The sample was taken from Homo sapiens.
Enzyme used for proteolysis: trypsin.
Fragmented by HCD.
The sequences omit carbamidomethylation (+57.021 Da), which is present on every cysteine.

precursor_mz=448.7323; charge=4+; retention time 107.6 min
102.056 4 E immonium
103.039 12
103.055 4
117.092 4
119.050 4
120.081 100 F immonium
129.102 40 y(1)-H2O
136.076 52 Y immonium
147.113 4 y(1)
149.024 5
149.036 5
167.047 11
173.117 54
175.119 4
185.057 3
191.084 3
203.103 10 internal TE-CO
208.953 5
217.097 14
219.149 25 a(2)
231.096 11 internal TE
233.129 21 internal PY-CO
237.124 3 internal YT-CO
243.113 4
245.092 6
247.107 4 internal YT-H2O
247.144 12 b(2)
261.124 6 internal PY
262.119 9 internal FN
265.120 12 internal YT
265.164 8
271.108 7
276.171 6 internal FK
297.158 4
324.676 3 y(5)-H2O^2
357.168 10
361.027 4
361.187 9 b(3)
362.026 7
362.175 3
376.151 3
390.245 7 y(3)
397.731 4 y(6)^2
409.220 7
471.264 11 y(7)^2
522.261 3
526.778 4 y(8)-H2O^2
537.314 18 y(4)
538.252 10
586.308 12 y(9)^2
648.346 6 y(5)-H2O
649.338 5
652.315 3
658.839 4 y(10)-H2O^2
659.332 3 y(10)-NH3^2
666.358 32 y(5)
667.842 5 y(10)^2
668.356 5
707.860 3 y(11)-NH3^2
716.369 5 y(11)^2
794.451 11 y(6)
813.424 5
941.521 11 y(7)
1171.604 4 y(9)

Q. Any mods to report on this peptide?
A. None.

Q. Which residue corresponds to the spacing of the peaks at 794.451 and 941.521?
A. Measured gap 147.070 versus residue mass 147.068: a match to phenylalanine (F).

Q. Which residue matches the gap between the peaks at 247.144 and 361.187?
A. It works out to 114.043, which fits asparagine (N) (residue mass 114.043).

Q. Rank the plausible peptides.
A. VFNPYTEFKEFSRK
Probability correct: 99%

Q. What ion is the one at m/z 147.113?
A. Ion: y(1). m/z: 147.113. Corresponds to the last residue (K), charge 1+.